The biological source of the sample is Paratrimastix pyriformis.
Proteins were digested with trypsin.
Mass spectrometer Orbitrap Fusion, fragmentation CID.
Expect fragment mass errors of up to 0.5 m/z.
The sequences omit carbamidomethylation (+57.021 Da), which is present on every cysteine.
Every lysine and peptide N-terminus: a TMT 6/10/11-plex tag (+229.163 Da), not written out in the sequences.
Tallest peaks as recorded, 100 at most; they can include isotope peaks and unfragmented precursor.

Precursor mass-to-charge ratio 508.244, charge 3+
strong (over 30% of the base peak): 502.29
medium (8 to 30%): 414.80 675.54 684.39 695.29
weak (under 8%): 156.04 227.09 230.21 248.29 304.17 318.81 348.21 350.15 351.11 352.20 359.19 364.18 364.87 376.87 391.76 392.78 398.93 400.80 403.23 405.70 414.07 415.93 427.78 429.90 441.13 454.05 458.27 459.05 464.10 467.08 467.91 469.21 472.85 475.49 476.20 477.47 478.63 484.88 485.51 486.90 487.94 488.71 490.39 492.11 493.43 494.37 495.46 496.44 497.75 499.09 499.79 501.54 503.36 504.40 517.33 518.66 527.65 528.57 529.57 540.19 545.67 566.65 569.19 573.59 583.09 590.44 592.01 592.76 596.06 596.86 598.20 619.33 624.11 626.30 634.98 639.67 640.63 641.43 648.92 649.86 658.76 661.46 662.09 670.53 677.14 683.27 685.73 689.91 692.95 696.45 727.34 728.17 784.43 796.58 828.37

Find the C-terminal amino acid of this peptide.
Histidine [H].

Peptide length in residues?
Length: 11 residues.

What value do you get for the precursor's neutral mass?
The expression (m/z − 1.00728) × 3 evaluates to 1521.710 Da.

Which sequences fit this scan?
EACHTPEELAH
Confidence: 99%

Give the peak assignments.
502.29: parent-H2O³⁺ | 414.80: b5²⁺ | 695.29: y6 | 675.54: b10-H2O²⁺ | 684.39: b10²⁺ | 364.18: b4²⁺ | 648.92: b9²⁺ | 156.04: y1 | 348.21: y6²⁺ | 796.58: y7 | 398.93: y7²⁺ | 696.45: y6 isotope